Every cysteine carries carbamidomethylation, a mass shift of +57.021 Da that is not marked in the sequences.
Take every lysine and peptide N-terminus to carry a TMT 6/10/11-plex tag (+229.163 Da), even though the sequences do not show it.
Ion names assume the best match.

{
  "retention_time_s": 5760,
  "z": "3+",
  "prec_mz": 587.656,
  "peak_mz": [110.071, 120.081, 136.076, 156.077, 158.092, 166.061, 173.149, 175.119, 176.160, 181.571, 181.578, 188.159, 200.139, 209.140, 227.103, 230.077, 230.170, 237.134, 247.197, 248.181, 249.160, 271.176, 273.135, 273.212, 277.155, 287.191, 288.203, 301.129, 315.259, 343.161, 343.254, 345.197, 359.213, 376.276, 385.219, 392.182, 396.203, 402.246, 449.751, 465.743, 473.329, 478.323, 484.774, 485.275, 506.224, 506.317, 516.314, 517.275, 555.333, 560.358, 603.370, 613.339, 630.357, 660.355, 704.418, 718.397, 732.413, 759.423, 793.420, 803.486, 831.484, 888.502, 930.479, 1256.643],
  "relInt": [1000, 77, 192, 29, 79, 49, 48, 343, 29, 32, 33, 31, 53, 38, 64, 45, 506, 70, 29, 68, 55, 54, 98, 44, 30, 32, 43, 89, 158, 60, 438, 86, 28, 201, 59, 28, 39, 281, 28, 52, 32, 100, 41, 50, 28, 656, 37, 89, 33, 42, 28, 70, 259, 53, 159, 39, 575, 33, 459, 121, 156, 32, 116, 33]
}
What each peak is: 110.071 [Imm-H], 136.076 [Imm-Y], 158.092 [y1-NH3], 175.119 [y1], 209.140 [int(VH-CO)], 227.103 [int(PE)], 230.077 [int(DN)], 230.170 [intact tag], 237.134 [int(VH)], 249.160 [int(YL-CO)], 271.176 [y2-NH3], 273.135 [int(HY-CO)], 277.155 [int(YL)], 288.203 [y2], 301.129 [int(HY)], 315.259 [a1], 343.161 [int(LDN)], 343.254 [b1], 385.219 [y3-NH3], 392.182 [int(YLD)], 402.246 [y3], 465.743 [y7++], 478.323 [a2], 484.774 [b6++], 485.275 [b6++ M+1], 506.224 [int(YLDN)], 506.317 [b2], 517.275 [y4], 603.370 [b3], 630.357 [y5], 704.418 [a4], 732.413 [b4], 793.420 [y6], 803.486 [a5], 831.484 [b5], 930.479 [y7]
ID: LYPEVHYLDNIR
Estimated probability: 99%
Elemental formula: C79[13C]4H126N19[15N]O22; Calculated mass: 1759.9460 Da; Matched intensity: 83%; Bonds covered: 11 of 11; Source protein: Ectopic P granules protein 5 homolog (Epg5, Q80TA9); Residues: 2561-2572

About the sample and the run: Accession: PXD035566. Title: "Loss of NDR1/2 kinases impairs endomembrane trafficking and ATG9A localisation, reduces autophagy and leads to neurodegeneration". The origin of the sample is Mus musculus. Recorded for this sample: strain: C57BL/6J background; material: hippocampus; time: postnatal day 20; extract: total proteome (phospho-enrichment flow-through), high-pH reversed-phase fraction; tmt mix: 5 control and 5 Ndr1/2 double knockout hippocampi; fraction: high-pH fraction 4. The sample was digested using trypsin. For these measurements the instrument was Orbitrap Eclipse and fragmentation was done by HCD.